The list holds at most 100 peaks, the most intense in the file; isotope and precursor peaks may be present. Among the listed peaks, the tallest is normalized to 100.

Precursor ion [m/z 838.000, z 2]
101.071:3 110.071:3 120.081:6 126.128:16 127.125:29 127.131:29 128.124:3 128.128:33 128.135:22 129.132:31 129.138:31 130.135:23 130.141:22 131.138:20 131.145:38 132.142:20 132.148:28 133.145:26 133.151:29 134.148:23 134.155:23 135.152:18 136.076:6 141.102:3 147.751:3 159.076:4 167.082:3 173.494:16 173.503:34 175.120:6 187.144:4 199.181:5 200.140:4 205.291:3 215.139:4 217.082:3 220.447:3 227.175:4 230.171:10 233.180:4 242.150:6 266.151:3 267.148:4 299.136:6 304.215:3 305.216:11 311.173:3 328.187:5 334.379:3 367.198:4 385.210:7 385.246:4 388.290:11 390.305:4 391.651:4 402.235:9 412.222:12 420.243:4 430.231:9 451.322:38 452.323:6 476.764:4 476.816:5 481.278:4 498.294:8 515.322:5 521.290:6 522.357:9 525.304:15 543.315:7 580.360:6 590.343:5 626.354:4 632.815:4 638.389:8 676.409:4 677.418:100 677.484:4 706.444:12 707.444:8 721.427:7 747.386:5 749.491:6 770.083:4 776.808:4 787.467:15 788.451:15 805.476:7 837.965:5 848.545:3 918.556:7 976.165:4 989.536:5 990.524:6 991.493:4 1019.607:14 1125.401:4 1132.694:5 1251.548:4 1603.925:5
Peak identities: y1 = 451.322; y2 = 580.360; y3 = 677.418; y4 = 805.476; y5 = 918.556; y6 = 1019.607; y7 = 1132.694; b2 = 159.076; b5 = 430.231; b6 = 543.315; y4-H2O = 787.467; y4-NH3 = 788.451; b4-H2O = 299.136; b5-H2O = 412.222; b6-H2O = 525.304; b7-H2O = 638.389; a5 = 402.235; a6 = 515.322; int LT-CO = 187.144; int LL-CO = 199.181; int LT = 215.139; int LL = 227.175; int LQ = 242.150; int TGLL = 385.246; immonium Q = 101.071; cleaved tag = 305.216; tag reporter = 126.128; tag reporter = 127.125; tag reporter = 127.131; tag reporter = 128.124; tag reporter = 128.128; tag reporter = 128.135; tag reporter = 129.132; tag reporter = 129.138; tag reporter = 130.135; tag reporter = 130.141; tag reporter = 131.138; tag reporter = 131.145; tag reporter = 132.142; tag reporter = 132.148; tag reporter = 133.145; tag reporter = 133.151; tag reporter = 134.148; tag reporter = 134.155; tag reporter = 135.152; y1 13C = 452.323
Interpretation: TGTGLLLTLQPEK(tmtpro)
ID confidence: 99%
Next best: n/a
Modified residues: a TMTpro tag on K13
Calculated monoisotopic mass: 1673.9888 Da
Matched intensity: 72%
Bond coverage: 9 of 12
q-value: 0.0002
Taxon: Mus musculus
Neutral mass: 1673.985 Da

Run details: The sample was sourced from Mus musculus. Protein digestion was performed with trypsin. The measurements used Orbitrap Fusion as the mass spectrometer and HCD for fragmentation.